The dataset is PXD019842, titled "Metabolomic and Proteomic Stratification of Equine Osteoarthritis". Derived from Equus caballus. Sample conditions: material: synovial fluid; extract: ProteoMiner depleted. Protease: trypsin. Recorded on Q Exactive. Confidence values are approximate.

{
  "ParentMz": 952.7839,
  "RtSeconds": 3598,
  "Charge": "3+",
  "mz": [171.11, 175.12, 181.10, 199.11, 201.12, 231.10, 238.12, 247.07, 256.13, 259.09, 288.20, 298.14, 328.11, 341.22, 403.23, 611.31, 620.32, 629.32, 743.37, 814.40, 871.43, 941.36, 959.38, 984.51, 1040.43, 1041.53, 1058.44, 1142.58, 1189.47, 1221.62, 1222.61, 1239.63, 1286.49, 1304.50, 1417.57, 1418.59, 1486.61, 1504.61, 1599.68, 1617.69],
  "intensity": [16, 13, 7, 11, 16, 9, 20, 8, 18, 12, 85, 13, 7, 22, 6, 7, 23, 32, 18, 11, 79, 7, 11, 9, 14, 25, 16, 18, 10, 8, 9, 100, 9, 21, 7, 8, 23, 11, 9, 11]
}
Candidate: EESSSGSSHAVMDISLPTGIGANPEDLR, 0.99
Chemical formula: C117H190N34O47S
Calculated monoisotopic mass: 2855.3243 Da
Precursor mass error: +1.9 ppm
Share of listed intensity explained: 95%
Backbone bonds with an ion: 18 of 27
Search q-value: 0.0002
Protein: Complement C5 (C5, A0A9L0RMF3)
Location: 1413-1440
Taxon: Equus caballus
Observed mass: 2855.330 Da
Assignments: {"int AV": 171.11, "y1": 175.12, "int PT-H2O": 181.10, "int PT": 199.11, "int IS": 201.12, "a2": 231.10, "int PTG-H2O": 238.12, "int MD": 247.07, "int PTG": 256.13, "b2": 259.09, "y2": 288.20, "b3-H2O": 328.11, "y3": 403.23, "y5-H2O": 611.31, "y12^2": 620.32, "y5": 629.32, "y6": 743.37, "y7": 814.40, "y8": 871.43, "b10-H2O": 941.36, "b10": 959.38, "y9": 984.51, "b11-H2O": 1040.43, "y10": 1041.53, "b11": 1058.44, "y11": 1142.58, "b12": 1189.47, "y12-H2O": 1221.62, "y12-NH3": 1222.61, "y12": 1239.63, "b13-H2O": 1286.49, "b13": 1304.50, "b14": 1417.57, "b14 M+1": 1418.59, "b15-H2O": 1486.61, "b15": 1504.61, "b16-H2O": 1599.68, "b16": 1617.69}